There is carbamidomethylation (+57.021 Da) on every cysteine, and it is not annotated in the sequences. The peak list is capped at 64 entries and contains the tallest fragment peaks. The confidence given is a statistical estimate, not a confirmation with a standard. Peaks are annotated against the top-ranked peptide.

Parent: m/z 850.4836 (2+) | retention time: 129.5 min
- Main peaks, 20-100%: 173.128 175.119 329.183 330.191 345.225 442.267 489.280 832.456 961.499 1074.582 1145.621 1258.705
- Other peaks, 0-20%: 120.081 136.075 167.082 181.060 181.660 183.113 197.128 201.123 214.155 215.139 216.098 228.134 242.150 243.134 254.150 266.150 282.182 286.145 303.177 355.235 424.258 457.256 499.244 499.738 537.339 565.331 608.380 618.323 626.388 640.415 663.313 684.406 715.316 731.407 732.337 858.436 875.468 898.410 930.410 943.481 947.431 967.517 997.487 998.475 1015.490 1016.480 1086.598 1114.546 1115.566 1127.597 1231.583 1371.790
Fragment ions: 175.119 -> y1 +R, 303.177 -> y2 +Q, 489.280 -> y4 +SV, 618.323 -> y5 +E, 731.407 -> y6 +L, 832.456 -> y7 +T, 961.499 -> y8 +E, 1074.582 -> y9 +L, 1145.621 -> y10 +A, 1258.705 -> y11 +L, 1371.790 -> y12 +L, 201.123 -> b2 +TV, 329.183 -> b3 +Q, 442.267 -> b4 +L, 626.388 -> b6 +LA, 943.481 -> y8-18, 183.113 -> b2-18, 424.258 -> b4-18, 537.339 -> b5-18, 608.380 -> b6-18, 173.128 -> a2, 197.128 -> internal TL-18, 214.155 -> internal QL-28, 215.139 -> internal TL, 228.134 -> internal VQ, 242.150 -> internal QL, 243.134 -> internal LE, 355.235 -> internal QLL
Interpretation: TVQLLALETLESVQR - confident
Mods: none | Bonds covered: 12 of 14 | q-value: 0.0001 | Source protein: Probable helicase HelZ (helZ, I6YCF3) | Location: 565-579

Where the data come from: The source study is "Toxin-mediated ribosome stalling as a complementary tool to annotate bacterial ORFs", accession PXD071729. organism=Mycobacterium tuberculosis H37Rv. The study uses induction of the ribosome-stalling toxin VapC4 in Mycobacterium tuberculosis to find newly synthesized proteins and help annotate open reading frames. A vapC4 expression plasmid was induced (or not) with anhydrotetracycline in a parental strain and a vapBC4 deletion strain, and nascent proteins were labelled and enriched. The protease here was trypsin. The peptides were measured on Orbitrap Eclipse.